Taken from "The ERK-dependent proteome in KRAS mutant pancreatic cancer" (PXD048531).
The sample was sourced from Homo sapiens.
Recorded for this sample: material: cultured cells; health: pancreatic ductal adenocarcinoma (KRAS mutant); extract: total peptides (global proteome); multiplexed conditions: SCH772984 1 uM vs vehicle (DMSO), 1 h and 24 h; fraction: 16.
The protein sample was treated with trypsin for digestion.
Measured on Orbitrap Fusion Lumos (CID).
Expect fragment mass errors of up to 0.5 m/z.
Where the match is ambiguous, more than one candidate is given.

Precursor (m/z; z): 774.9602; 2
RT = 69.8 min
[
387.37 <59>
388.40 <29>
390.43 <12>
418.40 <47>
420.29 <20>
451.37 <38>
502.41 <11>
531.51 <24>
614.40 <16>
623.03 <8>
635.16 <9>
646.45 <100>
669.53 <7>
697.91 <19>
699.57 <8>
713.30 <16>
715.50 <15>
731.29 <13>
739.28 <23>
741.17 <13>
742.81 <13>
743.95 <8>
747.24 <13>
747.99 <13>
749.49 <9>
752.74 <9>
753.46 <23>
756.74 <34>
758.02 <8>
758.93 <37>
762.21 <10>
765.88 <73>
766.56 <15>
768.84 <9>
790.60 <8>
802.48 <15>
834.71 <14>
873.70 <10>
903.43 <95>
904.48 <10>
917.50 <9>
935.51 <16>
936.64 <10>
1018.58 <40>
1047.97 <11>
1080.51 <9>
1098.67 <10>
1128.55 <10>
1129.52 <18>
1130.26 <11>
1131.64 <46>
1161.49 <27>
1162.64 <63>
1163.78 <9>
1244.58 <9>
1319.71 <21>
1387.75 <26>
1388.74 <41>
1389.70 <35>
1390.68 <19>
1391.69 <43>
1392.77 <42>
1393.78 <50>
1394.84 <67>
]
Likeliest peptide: (+304.21)-LLDTSTYK(+304.21) (secure)
Mods: a TMTpro tag on the N-terminus and a TMTpro tag on K8 | Molecular formula: C58[13C]14H119N11[15N]4O21 | Calculated mass: 1547.9056 Da | Matched intensity: 37% | Organism: Homo sapiens | Residues the ladder does not order: none
Peaks accounted for: a(1) at 390.43, b(1) at 418.40, y(1) at 451.37, b(2) at 531.51, y(2) at 614.40, b(3) at 646.45, y(3) at 715.50, prec-H2O^2 at 765.88, y(4) at 802.48, y(5) at 903.43, y(5) iso1 at 904.48, b(6)-H2O at 917.50, b(6) at 935.51, b(6) iso1 at 936.64, y(6) at 1018.58, b(7) at 1098.67, y(7) at 1131.64